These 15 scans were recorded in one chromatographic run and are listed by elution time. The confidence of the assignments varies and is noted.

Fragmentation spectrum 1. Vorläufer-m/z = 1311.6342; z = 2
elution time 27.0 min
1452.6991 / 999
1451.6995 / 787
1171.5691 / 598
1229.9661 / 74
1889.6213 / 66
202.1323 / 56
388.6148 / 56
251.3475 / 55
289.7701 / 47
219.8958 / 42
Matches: unknown

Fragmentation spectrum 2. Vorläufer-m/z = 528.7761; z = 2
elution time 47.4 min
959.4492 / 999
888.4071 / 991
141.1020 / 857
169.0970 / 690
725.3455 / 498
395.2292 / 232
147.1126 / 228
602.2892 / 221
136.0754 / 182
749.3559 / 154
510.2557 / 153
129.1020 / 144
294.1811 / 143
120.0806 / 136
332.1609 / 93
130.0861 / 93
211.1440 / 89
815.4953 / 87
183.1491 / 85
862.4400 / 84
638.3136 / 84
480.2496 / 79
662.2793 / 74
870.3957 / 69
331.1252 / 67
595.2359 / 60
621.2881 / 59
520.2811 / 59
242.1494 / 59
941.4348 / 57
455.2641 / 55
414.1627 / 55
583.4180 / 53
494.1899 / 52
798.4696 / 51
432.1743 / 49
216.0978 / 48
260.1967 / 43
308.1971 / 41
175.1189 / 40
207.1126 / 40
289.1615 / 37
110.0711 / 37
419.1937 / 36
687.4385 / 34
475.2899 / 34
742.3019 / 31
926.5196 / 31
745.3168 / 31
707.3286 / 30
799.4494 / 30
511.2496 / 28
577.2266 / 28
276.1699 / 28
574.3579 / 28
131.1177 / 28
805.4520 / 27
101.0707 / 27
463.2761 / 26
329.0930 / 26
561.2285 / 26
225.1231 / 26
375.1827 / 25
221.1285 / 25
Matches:
#1 PPLFPSENR (confidence 0.85)
#2 something else (confidence 0.15)
Calculated mass: 1055.5400 Da; Precursor mass error: -2.2 ppm; Cleavage: one end was not made by the enzyme
Marked peaks:
y5+	602.2892
y6+	749.3559
immonium F	120.0806
y7+	862.4400
y8++	480.2496
b4+	455.2641
b3+	308.1971
y1+	175.1189
y2+	289.1615
y6++	375.1827

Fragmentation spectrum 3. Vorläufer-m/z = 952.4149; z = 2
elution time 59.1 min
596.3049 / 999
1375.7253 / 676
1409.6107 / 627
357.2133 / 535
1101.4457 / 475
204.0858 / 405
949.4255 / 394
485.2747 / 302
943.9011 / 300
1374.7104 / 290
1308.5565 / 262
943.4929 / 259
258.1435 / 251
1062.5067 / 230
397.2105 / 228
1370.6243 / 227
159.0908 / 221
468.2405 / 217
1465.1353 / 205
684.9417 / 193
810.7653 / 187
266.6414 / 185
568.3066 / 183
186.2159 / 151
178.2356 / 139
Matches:
#1 WNGHTDMID[Dehydrated]QDGLYEK (confidence 0.20)
#2 WNGHTDMIDQD[Dehydrated]GLYEK (confidence 0.20)
#3 something else (confidence 0.60)
Marked peaks for the leading candidate:
y12+	1409.6107
y8+	949.4255
p-NH3++	943.9011
y11+	1308.5565
y2-H2O+	258.1435
y9+	1062.5067
immonium W	159.0908

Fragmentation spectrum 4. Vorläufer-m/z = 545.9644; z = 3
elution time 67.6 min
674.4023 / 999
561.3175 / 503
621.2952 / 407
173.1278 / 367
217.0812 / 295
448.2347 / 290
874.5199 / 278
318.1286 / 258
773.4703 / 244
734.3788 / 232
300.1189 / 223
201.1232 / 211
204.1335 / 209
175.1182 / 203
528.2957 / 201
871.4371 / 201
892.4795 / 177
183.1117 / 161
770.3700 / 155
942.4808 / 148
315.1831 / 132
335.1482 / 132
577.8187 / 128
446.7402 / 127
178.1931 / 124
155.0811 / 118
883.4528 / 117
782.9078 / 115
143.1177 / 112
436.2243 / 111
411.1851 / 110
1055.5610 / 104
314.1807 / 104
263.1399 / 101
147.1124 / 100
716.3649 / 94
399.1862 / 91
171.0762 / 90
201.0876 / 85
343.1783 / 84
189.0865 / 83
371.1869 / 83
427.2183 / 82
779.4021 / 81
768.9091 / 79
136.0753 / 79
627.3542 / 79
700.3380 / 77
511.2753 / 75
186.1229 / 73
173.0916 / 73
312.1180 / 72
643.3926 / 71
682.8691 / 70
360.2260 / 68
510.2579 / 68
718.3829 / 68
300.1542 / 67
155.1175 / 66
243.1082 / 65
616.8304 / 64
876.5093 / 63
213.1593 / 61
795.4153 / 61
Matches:
#1 VTAE[Dehydrated]VVLAHLGGGSTSR (confidence 0.90)
Calculated mass: 1634.8740 Da; Precursor mass error: -1.6 ppm; From protein: Dolichyl-diphosphooligosaccharide--protein glycosyltransferase subunit 1 (RPN1, P04843); Residues: 49-65; Protein's organism: Homo sapiens
Marked peaks:
y7+	621.2952
a2+	173.1278
y8+	734.3788
b2+	201.1232
y1+	175.1182
y9+	871.4371
b2-H2O+	183.1117
y10+	942.4808
y12++	577.8187
y9++	436.2243
y11+	1055.5610
y8-H2O+	716.3649
y9-H2O++	427.2183
y16++	768.9091
y13++	627.3542
y14++	682.8691
y15++	718.3829

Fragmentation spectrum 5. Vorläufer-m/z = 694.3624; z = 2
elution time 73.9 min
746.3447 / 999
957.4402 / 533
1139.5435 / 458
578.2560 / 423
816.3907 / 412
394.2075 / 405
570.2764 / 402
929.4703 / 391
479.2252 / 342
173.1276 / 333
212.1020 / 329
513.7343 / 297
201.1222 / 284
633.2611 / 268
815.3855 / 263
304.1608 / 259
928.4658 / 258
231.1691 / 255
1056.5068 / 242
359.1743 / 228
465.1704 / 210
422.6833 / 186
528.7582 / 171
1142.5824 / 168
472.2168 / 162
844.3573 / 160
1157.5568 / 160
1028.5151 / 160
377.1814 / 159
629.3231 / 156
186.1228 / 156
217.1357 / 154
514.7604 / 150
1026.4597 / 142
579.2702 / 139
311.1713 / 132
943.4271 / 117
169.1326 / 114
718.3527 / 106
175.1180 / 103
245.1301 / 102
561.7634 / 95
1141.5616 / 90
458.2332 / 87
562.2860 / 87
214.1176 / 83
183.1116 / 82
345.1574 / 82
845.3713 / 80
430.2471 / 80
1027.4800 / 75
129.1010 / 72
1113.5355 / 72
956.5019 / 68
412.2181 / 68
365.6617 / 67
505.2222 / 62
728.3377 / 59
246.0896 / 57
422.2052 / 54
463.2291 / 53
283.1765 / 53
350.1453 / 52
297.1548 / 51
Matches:
#1 IPDHDPAPNVTVL (confidence 0.99)
Calculated mass: 1386.7143 Da; Precursor mass error: -2.9 ppm; From protein: Ribosome-binding protein 1 (RRBP1, Q9P2E9); Residues: 83-95; Protein's organism: Homo sapiens; Cleavage: one end was not made by the enzyme
Marked peaks:
b7+	746.3447
b9+	957.4402
b11-H2O+	1139.5435
b5+	578.2560
b11-H2O++	570.2764
b9++	479.2252
int PDHDPA	633.2611
y2+	231.1691
b10+	1056.5068
int PDHD	465.1704
b10++	528.7582
b11+	1157.5568
a10+	1028.5151
int PNV	311.1713
a7+	718.3527
int PNVT	412.2181
b7-H2O+	728.3377
b8++	422.2052
b4+	463.2291
int PDH	350.1453

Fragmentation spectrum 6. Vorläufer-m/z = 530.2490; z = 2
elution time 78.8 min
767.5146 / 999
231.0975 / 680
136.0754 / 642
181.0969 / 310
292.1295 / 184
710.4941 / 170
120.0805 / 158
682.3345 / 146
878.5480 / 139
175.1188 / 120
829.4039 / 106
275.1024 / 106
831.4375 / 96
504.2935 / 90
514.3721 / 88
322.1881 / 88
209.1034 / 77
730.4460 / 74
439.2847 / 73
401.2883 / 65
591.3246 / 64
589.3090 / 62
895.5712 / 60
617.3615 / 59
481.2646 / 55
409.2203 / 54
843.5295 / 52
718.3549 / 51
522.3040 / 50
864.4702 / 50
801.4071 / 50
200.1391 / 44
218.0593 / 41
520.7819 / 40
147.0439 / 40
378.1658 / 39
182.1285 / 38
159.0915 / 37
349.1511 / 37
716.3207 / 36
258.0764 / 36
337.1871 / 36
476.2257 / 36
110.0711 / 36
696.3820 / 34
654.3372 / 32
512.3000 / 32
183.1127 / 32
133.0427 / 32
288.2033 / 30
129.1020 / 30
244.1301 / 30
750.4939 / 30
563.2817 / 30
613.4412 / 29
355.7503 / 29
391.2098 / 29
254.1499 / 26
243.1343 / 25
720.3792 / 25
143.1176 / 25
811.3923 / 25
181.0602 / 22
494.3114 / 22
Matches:
#1 AHLSIC[Carbamidomethyl]FPD (confidence 0.99)
Calculated mass: 1058.4855 Da; Precursor mass error: -2.0 ppm; From protein: Guanine nucleotide-binding protein G(t) subunit alpha-1 (GNAT1, P11488); Residues: 277-285; Protein's organism: Homo sapiens; Cleavage: one end was not made by the enzyme
Marked peaks:
y2+	231.0975
immonium F	120.0805
b6+	682.3345
b7+	829.4039
b5-H2O+	504.2935
b3+	322.1881
b2+	209.1034
b4+	409.2203
b5+	522.3040
a7+	801.4071
y3+	378.1658
immonium H	110.0711
a6+	654.3372
immonium C(cam)	133.0427
b4-H2O+	391.2098
b7-H2O+	811.3923
a5+	494.3114

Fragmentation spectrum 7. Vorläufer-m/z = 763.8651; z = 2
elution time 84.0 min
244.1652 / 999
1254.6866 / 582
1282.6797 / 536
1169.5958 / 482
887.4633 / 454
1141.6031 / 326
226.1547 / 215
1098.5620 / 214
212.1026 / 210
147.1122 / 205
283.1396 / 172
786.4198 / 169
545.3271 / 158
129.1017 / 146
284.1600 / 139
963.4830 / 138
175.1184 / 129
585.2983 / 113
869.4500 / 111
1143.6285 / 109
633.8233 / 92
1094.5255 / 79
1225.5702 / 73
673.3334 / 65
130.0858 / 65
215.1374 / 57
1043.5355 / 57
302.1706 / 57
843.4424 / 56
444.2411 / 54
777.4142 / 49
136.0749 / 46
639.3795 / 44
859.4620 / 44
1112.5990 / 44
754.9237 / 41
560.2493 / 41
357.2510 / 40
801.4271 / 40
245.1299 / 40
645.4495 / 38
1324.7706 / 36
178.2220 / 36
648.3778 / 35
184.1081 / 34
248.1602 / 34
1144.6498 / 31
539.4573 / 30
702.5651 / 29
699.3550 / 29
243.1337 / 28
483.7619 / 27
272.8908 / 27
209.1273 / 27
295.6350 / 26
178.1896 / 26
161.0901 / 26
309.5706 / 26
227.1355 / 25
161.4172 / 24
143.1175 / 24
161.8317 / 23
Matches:
#1 TSLMMGETMPSITK (confidence 0.90)
Calculated mass: 1525.7190 Da; Precursor mass error: -2.2 ppm; From protein: Methylmalonate-semialdehyde/malonate-semialdehyde dehydrogenase [acylating], mitochondrial (ALDH6A1, Q02252); Residues: 152-165; Protein's organism: Homo sapiens; Cleavage: one end was not made by the enzyme
Marked peaks:
y1+	147.1122
y5+	545.3271
y1-H2O+	129.1017
b3-H2O+	284.1600
y9+	963.4830
y10+	1094.5255
y11+	1225.5702
y1-NH3+	130.0858
b3+	302.1706
y7+	777.4142
y2+	248.1602
a2+	161.0901

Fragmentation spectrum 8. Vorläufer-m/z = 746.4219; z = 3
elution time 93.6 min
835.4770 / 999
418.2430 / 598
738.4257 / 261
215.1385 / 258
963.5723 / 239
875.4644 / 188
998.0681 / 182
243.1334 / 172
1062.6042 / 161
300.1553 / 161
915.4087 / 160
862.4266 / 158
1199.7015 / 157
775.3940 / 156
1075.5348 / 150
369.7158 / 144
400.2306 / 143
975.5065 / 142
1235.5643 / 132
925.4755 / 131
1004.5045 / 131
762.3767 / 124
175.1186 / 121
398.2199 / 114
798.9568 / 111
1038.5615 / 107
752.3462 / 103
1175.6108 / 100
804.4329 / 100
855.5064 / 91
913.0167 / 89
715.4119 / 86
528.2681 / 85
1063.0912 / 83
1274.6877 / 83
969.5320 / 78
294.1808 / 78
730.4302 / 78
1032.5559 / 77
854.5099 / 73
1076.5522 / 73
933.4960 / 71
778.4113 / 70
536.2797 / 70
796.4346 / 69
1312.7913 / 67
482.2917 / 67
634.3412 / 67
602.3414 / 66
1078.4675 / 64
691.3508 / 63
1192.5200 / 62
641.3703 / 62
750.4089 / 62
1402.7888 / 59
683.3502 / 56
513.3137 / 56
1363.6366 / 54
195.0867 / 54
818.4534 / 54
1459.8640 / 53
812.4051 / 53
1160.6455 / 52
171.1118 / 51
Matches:
#1 EILELVQ[Ammonia-loss]KGIPVTMTIGVGTR (confidence 0.30)
#2 something else (confidence 0.70)
Marked peaks:
a2+	215.1385
y19++	998.0681
b2+	243.1334
y1+	175.1186
y14++	715.4119
b15++	818.4534

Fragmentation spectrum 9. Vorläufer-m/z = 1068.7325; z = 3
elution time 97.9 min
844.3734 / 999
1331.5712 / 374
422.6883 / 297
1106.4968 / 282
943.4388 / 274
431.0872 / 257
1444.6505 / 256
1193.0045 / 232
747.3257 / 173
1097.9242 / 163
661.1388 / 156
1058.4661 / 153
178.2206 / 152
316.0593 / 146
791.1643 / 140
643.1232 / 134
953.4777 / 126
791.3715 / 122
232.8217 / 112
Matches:
#1 C[Pyro-carbamidomethyl]DGDDDC[Carbamidomethyl]GDGSDEELHLC[Carbamidomethyl]LDVPC[Carbamidomethyl]NSPNR (confidence 0.35)
#2 something else (confidence 0.65)
Marked peaks:
y7+	844.3734
y11+	1331.5712
y7++	422.6883
y19++	1106.4968
y8+	943.4388
b4+	431.0872
y12+	1444.6505
y6+	747.3257
b6+	661.1388
y9+	1058.4661
b3+	316.0593
b6-H2O+	643.1232
y13++	791.3715

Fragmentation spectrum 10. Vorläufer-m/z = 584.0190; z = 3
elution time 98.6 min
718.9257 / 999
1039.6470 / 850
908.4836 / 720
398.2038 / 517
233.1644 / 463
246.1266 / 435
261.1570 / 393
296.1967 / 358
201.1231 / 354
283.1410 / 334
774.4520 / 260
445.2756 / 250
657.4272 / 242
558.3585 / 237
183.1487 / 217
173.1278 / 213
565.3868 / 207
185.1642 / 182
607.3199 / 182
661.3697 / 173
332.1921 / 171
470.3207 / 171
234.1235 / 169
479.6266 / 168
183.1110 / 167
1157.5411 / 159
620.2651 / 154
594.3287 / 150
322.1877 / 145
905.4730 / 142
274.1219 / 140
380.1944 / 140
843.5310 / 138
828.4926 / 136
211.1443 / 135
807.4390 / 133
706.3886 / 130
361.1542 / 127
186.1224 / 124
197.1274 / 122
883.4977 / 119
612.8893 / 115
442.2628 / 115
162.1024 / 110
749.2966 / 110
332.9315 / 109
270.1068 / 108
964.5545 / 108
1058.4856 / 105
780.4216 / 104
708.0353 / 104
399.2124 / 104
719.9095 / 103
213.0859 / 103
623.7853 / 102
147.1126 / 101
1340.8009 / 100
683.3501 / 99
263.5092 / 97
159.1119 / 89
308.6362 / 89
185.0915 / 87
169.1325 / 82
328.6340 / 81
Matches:
#1 LSLPN[Deamidated]GKPVSVVLLANK (confidence 0.90)
Calculated mass: 1749.0400 Da; Precursor mass error: -2.8 ppm; From protein: Ras-related protein Rab-38 (RAB38, P57729); Residues: 112-128; Protein's organism: Homo sapiens
Marked peaks:
y14++	718.9257
y10+	1039.6470
int PN[Deamidated]GK	398.2038
y2+	261.1570
b3-H2O+	296.1967
b2+	201.1231
y4+	445.2756
y6+	657.4272
y5+	558.3585
a2+	173.1278
y3+	332.1921
b2-H2O+	183.1110
y8+	843.5310
y12++	612.8893
int PN[Deamidated]G	270.1068
y1+	147.1126

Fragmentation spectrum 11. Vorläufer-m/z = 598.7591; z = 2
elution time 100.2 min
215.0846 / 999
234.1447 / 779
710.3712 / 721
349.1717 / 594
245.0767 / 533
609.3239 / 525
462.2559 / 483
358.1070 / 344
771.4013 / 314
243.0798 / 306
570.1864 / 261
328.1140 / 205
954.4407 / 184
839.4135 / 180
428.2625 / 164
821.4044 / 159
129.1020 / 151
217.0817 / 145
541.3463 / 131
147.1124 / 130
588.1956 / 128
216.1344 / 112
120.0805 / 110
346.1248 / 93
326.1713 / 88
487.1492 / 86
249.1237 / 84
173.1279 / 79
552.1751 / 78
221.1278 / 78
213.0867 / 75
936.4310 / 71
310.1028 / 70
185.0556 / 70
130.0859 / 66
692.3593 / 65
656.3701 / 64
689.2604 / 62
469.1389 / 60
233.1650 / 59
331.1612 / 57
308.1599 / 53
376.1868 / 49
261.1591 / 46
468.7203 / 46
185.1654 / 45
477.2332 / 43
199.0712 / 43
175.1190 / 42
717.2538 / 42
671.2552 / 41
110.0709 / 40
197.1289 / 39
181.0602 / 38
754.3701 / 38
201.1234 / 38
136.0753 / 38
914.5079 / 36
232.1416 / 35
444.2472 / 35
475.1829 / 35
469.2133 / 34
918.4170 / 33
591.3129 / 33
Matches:
#1 C[Pyro-carbamidomethyl]VDETFLDSK (confidence 0.75)
#2 something else (confidence 0.25)
Marked peaks:
a2+	215.0846
y2+	234.1447
y6+	710.3712
y3+	349.1717
int DE	245.0767
y5+	609.3239
y4+	462.2559
b3+	358.1070
b2+	243.0798
b5-H2O+	570.1864
int DET-H2O	328.1140
y8+	954.4407
y7+	839.4135
y7-H2O+	821.4044
y1-H2O+	129.1020
int DE-CO	217.0817
y1+	147.1124
b5+	588.1956
y2-H2O+	216.1344
immonium F	120.0805
int DET	346.1248
b4+	487.1492
int TF	249.1237
int TF-CO	221.1278
y8-H2O+	936.4310
y1-NH3+	130.0859
y6-H2O+	692.3593
b4-H2O+	469.1389
int FL-CO	233.1650
y3-H2O+	331.1612
int FLD	376.1868
int FL	261.1591
y8-H2O++	468.7203
int TFLD	477.2332
b6-H2O+	717.2538
y4-H2O+	444.2472
y8-NH3++	469.2133
y5-H2O+	591.3129

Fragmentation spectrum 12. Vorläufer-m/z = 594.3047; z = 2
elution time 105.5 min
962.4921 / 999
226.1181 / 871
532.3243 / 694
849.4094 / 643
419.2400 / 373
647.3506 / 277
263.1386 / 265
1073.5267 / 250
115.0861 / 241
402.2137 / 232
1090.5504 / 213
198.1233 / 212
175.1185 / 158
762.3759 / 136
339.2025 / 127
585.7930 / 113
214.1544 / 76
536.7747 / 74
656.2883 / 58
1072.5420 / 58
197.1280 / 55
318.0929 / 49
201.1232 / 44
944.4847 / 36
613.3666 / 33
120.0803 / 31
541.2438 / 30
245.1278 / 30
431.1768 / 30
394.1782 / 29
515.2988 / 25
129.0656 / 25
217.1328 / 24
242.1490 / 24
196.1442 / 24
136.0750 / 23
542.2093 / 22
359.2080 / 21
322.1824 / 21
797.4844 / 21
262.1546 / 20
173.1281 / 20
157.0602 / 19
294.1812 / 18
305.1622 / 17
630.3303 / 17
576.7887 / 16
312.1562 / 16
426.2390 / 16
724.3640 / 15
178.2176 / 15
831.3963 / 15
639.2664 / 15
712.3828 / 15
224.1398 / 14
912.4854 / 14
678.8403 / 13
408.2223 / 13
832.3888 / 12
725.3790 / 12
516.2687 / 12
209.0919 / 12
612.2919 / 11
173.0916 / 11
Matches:
#1 PQLSDDIPFR (confidence 0.99)
Calculated mass: 1186.5982 Da; Precursor mass error: -2.9 ppm; From protein: Endoplasmic reticulum lectin 1 (ERLEC1, Q96DZ1); Residues: 35-44; Protein's organism: Homo sapiens; Cleavage: one end was not made by the enzyme
Marked peaks:
y8+	962.4921
b2+	226.1181
y4+	532.3243
y7+	849.4094
y3+	419.2400
y5+	647.3506
y9-NH3+	1073.5267
y3-NH3+	402.2137
y9+	1090.5504
a2+	198.1233
y1+	175.1185
y6+	762.3759
b3+	339.2025
p-NH3++	585.7930
int QL-CO	214.1544
y9-H2O++	536.7747
b6+	656.2883
y9-H2O+	1072.5420
int SDD	318.0929
int LS	201.1232
y8-H2O+	944.4847
immonium F	120.0803
int PF	245.1278
int LSDD	431.1768
y4-NH3+	515.2988
int PF-CO	217.1328
int QL	242.1490
int LS-CO	173.1281
y2-NH3+	305.1622
y5-NH3+	630.3303
b4+	426.2390
y7-H2O+	831.3963
b6-NH3+	639.2664
b4-H2O+	408.2223
y7-NH3+	832.3888
b2-NH3+	209.0919

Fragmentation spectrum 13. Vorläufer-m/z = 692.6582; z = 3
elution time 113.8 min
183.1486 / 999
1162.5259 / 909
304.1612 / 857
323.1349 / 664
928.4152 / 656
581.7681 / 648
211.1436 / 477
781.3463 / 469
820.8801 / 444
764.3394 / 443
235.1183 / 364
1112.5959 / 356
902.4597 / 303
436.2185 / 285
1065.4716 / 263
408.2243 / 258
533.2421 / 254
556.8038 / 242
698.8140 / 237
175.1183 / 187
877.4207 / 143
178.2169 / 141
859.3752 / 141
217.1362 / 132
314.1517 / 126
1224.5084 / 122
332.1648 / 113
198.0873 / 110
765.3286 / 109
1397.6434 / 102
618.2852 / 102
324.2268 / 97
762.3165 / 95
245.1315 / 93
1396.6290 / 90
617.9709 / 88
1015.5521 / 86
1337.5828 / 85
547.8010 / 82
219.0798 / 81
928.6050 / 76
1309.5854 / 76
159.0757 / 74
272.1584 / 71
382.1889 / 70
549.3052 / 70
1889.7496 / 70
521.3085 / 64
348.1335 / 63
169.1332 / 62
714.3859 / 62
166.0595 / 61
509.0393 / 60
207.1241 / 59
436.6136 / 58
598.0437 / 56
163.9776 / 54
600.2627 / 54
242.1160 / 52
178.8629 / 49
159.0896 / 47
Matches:
#1 N[Ammonia-loss]GAPIIMSFPHFYQADER (confidence 0.70)
#2 something else (confidence 0.30)
Marked peaks:
int PI-CO	183.1486
y9+	1162.5259
y2+	304.1612
b4+	323.1349
y7+	928.4152
y9++	581.7681
int PI	211.1436
y6+	781.3463
y13++	820.8801
y12++	764.3394
int PH	235.1183
b5+	436.2185
y8+	1065.4716
a5+	408.2243
y8++	533.2421
y11++	698.8140
y1+	175.1183
y14++	877.4207
int IM-CO	217.1362
int IMS-H2O	314.1517
int IMS	332.1648
a3+	198.0873
y11+ iso1	1397.6434
y5+	618.2852
int PII	324.2268
int IM	245.1315
y11+	1396.6290
int MS	219.0798
y10+	1309.5854
int FPH	382.1889
b6+	549.3052
a6+	521.3085
int PH-CO	207.1241

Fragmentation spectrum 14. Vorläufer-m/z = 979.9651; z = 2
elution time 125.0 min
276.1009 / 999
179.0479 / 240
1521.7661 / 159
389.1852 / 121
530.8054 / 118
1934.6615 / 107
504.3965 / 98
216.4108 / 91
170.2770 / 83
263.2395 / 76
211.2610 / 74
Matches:
#1 SLGPLGGGSQTWEGSGVLPC[Carbamidomethyl] (confidence 0.60)
#2 something else (confidence 0.40)
Marked peaks:
y2+	276.1009
y1+	179.0479
y3+	389.1852

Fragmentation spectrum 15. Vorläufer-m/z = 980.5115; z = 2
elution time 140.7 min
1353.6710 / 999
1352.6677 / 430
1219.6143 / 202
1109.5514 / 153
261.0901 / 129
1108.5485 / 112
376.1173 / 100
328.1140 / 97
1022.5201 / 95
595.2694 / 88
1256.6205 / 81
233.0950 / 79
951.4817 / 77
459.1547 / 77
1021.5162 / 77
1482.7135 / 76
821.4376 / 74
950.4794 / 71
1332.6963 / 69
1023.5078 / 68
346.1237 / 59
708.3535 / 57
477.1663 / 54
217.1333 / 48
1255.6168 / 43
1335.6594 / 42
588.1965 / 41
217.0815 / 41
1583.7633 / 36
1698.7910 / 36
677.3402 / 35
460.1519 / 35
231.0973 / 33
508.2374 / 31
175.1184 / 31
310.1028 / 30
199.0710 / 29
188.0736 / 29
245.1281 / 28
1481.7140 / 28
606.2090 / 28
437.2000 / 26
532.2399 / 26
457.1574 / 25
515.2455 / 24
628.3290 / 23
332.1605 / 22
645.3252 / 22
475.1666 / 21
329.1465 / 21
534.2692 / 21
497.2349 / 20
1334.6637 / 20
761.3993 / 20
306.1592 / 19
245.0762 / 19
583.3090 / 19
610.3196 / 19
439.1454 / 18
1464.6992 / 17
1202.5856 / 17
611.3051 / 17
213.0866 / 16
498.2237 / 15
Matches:
#1 ISVN[Deamidated]NVLPVFDNLMQQK (confidence 0.50)
#2 ISVNN[Deamidated]VLPVFDNLMQQK (confidence 0.20)
#3 something else (confidence 0.30)
Marked peaks for the leading candidate:
y10+	1219.6143
b8-NH3+	821.4376
y11+	1332.6963
y8+	1023.5078
b6+	628.3290
y4+	534.2692
y6+	761.3993
y10++	610.3196
y10-NH3+	1202.5856
b6-NH3+	611.3051

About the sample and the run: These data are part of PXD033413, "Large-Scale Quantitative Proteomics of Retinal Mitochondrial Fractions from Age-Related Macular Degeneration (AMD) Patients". organism=Homo sapiens. Sample details: material: retinal pigment epithelium, organelle-enriched fraction; clinical group: no AMD (Minnesota Grading System stage 1). Protein cleavage by trypsin. Analysis was carried out on Orbitrap Fusion Lumos.